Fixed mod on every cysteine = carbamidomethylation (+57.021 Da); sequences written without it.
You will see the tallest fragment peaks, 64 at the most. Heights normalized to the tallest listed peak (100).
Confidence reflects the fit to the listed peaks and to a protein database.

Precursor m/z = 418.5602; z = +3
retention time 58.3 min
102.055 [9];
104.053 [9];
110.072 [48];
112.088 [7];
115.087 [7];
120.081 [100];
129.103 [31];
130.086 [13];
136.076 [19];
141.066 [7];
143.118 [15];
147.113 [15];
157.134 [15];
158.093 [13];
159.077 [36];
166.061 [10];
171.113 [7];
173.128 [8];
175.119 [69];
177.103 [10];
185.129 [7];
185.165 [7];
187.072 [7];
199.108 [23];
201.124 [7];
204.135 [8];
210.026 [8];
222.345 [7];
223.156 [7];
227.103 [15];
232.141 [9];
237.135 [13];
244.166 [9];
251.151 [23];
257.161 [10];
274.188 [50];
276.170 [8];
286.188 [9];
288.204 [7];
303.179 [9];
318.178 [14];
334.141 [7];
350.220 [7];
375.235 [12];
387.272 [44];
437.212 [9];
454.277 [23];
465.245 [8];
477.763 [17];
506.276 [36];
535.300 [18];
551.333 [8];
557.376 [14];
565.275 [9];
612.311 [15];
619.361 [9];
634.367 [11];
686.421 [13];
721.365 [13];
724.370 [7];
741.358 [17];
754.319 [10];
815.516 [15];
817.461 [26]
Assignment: DALHMEGLIVR (99%)
Modified residues: none
Precursor mass error: -0.8 ppm
Organism: Homo sapiens
Stretches of unproven order: D1-A2
Fragment annotation: 102.055 immonium E; 104.053 immonium M; 110.072 immonium H; 112.088 immonium R-NH3; 158.093 y(1)-NH3; 159.077 a(2); 175.119 y(1); 187.072 b(2); 257.161 y(2)-NH3; 274.188 y(2); 387.272 y(3); 437.212 b(4); 477.763 y(8) 2+; 557.376 y(5); 686.421 y(6); 754.319 b(7); 817.461 y(7)

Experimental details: This one is from Homo sapiens. Sample details: material: liver tissue; method: LC-MS/MS, Q Exactive HF. The enzyme used for digestion was trypsin. Method used for fragmentation: HCD.